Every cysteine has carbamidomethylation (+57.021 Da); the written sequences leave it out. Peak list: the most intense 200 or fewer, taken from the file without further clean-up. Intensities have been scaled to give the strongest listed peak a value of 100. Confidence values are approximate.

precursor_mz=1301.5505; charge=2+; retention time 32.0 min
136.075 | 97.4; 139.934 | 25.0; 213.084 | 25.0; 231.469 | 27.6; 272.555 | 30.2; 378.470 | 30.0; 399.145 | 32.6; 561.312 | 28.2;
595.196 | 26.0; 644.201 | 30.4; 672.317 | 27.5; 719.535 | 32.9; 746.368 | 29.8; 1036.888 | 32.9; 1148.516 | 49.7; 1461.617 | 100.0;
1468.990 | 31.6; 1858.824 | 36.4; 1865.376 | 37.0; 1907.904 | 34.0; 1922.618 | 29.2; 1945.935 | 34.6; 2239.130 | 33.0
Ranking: {"EFGYETADVEPTDGETDADKEQR": 0.60, "something else": 0.40}
Assigned peaks:
136.075 → imm(Y)
746.368 → y6+
1148.516 → y10+
1461.617 → y13+
1858.824 → y17-NH3+

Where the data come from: Sampled organism(s): Streptomyces coelicolor A3(2). Recorded for this sample: strain: A3(2); material: 70S ribosome fraction; genotype: wild type; treatment: untreated. Proteolysis: trypsin. Run on Q Exactive, fragmented with HCD.